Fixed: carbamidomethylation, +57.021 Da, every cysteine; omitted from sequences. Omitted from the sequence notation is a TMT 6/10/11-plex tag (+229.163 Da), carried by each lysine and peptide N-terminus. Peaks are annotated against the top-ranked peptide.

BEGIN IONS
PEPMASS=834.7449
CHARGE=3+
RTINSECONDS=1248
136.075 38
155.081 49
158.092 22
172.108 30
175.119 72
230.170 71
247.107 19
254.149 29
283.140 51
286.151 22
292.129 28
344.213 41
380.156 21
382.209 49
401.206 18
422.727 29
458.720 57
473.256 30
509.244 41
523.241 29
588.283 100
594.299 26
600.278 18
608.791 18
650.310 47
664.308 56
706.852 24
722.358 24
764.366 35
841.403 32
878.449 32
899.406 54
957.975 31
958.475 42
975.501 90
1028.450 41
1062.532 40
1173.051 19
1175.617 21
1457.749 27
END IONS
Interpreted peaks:
- b3, 588.283
- y8, 975.501
- y1, 175.119
- whole tag, 230.170
- b6^2, 458.720
- b10^2, 664.308
- b6-17, 899.406
- int(PGQ), 283.140
- int(PG), 155.081
- int(PGVQ), 382.209
- y8-17, 958.475
- b1, 344.213
- b7-17, 1028.450
- y9, 1062.532
- imm Y, 136.075
- b12^2, 764.366
- b14^2, 841.403
- y7, 878.449
- y17^2, 957.975
- b2, 473.256
- b7^2, 523.241
- int(PGV), 254.149
- int(QY), 292.129
- y13, 1457.749
- y4, 594.299
- y5, 722.358
- y2-17, 286.151
- y1-17, 158.092
- y10, 1175.617
- b9^2, 600.278
- b5^2, 401.206
Putative peptide: NEDGRDEPGQLSPGVQYQQR
Certainty: secure, 99%
Theoretical neutral mass: 2501.2098 Da | Error: +1.2 ppm | Explained intensity: 84% | Bond coverage: 15 of 19 | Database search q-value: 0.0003 | Taxon: Rattus norvegicus | Observed mass: 2501.213 Da

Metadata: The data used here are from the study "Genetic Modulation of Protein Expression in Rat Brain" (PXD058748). Source organism: Rattus norvegicus. The sample: material: whole brain. Protease used: trypsin. MS2 spectra: HCD, acquired on Orbitrap Fusion.